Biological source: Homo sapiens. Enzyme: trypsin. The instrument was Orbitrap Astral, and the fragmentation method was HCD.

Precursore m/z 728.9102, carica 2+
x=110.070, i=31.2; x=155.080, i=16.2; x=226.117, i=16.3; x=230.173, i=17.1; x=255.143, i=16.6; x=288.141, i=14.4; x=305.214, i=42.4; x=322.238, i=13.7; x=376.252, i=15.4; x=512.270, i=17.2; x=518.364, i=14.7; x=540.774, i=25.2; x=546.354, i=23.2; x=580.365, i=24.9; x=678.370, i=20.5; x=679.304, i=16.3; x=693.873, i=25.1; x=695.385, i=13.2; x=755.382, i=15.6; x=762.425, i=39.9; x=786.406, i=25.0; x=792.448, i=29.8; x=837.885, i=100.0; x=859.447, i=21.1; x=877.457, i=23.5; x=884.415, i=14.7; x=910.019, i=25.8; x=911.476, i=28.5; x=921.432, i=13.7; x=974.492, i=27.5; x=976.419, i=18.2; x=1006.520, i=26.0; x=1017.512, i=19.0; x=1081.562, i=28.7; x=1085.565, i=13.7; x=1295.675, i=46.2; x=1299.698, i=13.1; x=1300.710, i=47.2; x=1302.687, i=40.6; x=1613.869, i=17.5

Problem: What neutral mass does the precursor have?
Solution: The value is 1455.806 Da, the product of (m/z − 1.00728) and 2.

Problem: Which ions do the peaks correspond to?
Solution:
  580.365 y2
  695.385 y3
  911.476 y5
  1081.562 y7
  376.252 b1
  546.354 b3
  762.425 b5
  877.457 b6
  1006.520 b7
  678.370 y3-NH3
  859.447 b6-H2O
  518.364 a3
  305.214 tag ion

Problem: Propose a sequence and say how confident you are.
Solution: (tmtpro)-AGLTDDEK(tmtpro), 95%